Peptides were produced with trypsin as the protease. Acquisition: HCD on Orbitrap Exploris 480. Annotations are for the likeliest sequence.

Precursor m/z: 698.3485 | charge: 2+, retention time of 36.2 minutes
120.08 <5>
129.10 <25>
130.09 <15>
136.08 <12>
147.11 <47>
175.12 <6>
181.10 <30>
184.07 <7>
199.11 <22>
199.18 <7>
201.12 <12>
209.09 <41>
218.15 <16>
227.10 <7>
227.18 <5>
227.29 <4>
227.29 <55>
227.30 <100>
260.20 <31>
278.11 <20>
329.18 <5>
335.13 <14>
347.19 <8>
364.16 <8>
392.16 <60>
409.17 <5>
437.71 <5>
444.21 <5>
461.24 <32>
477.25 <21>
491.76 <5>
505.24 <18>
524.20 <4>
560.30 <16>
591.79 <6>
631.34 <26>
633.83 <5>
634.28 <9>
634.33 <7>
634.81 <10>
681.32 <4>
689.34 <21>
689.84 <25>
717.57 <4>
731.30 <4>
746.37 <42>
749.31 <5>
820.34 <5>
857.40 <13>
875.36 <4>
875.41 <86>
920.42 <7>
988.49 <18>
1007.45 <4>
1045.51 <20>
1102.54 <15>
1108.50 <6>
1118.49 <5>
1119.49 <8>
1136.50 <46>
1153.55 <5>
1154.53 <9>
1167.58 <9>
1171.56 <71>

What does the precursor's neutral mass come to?
1394.682 Da, from (m/z − 1.00728) × 2.

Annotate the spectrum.
147.11 (y1 +K), 260.20 (y2 +I), 1167.58 (y9), 633.83 (y10²⁺ +V), 920.42 (b7), 1007.45 (b8 +S), 1136.50 (b9 +E), 129.10 (y1-H2O), 130.09 (y1-NH3), 1118.49 (b9-H2O), 201.12 (a2), 1108.50 (a9), 689.34 (parent-H2O²⁺), 136.08 (immonium Y), 634.33 (y10²⁺ 13C), 689.84 (parent-H2O²⁺ 13C)

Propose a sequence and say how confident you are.
1. EVADRWYSEIK 99%

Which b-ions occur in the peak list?
b7, b8 and b9.

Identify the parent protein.
Golgi-associated plant pathogenesis-related protein 1 (GLIPR2, Q9H4G4), residues 78 to 88.